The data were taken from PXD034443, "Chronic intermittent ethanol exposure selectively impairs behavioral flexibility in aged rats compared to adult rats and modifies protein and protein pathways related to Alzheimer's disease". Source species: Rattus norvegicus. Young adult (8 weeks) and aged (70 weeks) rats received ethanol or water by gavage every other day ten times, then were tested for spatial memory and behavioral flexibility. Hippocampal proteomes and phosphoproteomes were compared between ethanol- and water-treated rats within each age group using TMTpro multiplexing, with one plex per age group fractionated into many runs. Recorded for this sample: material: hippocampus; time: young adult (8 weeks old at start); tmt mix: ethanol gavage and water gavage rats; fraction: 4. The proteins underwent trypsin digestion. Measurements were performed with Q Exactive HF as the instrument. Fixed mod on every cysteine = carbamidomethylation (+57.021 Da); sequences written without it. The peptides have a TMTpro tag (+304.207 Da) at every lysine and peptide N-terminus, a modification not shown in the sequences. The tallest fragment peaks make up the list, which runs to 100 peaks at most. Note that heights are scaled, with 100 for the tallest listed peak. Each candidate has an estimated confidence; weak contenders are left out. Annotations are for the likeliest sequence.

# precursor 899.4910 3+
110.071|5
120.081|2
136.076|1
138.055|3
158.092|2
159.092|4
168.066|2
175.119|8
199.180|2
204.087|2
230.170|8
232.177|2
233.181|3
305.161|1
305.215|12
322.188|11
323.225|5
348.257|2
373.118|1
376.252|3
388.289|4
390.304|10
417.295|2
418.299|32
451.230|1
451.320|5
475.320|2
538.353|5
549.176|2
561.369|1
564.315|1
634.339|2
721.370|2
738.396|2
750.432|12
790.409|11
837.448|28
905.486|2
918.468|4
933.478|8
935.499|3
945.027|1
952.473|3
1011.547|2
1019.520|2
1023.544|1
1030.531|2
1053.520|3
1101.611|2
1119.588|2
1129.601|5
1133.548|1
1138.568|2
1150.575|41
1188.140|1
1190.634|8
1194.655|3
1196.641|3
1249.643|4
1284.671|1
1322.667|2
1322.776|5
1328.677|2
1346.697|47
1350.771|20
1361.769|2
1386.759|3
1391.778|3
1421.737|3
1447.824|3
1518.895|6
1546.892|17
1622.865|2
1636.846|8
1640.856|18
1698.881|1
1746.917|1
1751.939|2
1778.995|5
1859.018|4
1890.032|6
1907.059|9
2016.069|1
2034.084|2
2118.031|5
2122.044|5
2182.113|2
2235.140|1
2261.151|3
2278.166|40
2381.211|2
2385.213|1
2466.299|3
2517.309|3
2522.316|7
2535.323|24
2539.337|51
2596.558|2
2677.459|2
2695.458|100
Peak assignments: 120.081 is imm(F); 158.092 is y1-NH3; 175.119 is y1; 305.161 is y2-NH3; 305.215 is tag ion; 322.188 is y2; 373.118 is int PCD; 390.304 is a1; 418.299 is b1; 451.230 is y3; 561.369 is int QK; 564.315 is y4; 790.409 is b4; 837.448 is y7; 918.468 is b5; 933.478 is int PCDQK; 945.027 is y14-H2O++; 952.473 is y8; 1011.547 is y15++; 1030.531 is int PCDQKP; 1053.520 is y9; 1133.548 is y10-NH3; 1150.575 is y10; 1188.140 is b16++; 1249.643 is y11; 1322.776 is a6; 1328.677 is y12-H2O; 1346.697 is y12; 1350.771 is b6; 1447.824 is b7; 1518.895 is a8; 1546.892 is b8; 1778.995 is y13; 1890.032 is y14-NH3; 1907.059 is y14; 2016.069 is b13-H2O; 2034.084 is b13; 2182.113 is y16; 2261.151 is y17-H2O
Candidate: LPCDQKPVPTDSSVLEFR (prob. 0.99)
Modifications: only the fixed ones
Molecular formula: C107[13C]14H196N26[15N]4O36S
Explained intensity: 44%
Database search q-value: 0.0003
Neutral mass: 2695.451 Da
Stretches of unproven order: none